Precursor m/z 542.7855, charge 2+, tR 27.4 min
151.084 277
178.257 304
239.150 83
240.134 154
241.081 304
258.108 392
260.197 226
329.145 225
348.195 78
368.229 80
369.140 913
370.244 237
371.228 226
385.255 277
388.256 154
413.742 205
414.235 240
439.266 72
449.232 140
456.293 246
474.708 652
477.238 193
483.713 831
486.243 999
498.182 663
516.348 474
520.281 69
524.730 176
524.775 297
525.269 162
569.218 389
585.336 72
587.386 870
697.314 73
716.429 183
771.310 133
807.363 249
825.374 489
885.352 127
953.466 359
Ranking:
1. (-17.03)-QEQEAKQKL (secure, 99%)
Mods: cyclisation to pyroglutamate on the N-terminus | Monoisotopic mass: 1083.5560 Da | Explained intensity: 62% | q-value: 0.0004 | Protein: Lupus La protein (SSB, P05455) | Protein's organism: Homo sapiens | Neutral mass: 1083.556 Da
Labelled peaks:
151.084 277 unassigned
178.257 304 unassigned
239.150 83 unassigned
240.134 154 unassigned
241.081 304 b_2
258.108 392 EQ internal
260.197 226 y_2
329.145 225 QEA internal
348.195 78 unassigned
368.229 80 unassigned
369.140 913 b_3
370.244 237 y_3-H2O
371.228 226 y_3-NH3
385.255 277 KQK internal
388.256 154 y_3
413.742 205 y_7-H2O^2+
414.235 240 y_7-NH3^2+
439.266 72 unassigned
449.232 140 unassigned
456.293 246 AKQK internal
474.708 652 unassigned
477.238 193 b_8^2+
483.713 831 unassigned
486.243 999 unassigned
498.182 663 b_4
516.348 474 y_4
520.281 69 unassigned
524.730 176 unassigned
524.775 297 unassigned
525.269 162 unassigned
569.218 389 b_5
585.336 72 unassigned
587.386 870 y_5
697.314 73 b_6
716.429 183 y_6
771.310 133 unassigned
807.363 249 b_7-H2O
825.374 489 b_7
885.352 127 unassigned
953.466 359 b_8

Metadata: Origin (species): Homo sapiens. Immunopeptidomics atlas of medulloblastoma: HLA class I and class II peptides were immunoprecipitated from tumors of patients and sequenced by LC-MS/MS to find tumor-associated antigens, compared against a benign immunopeptidome database and integrated with transcriptomic and epigenetic data. Each tumor gives HLA class I and, for some, class II eluates, often with repeated injections. Digestion enzyme: none used. Precursors were fragmented using CID; instrument: Orbitrap Fusion Lumos.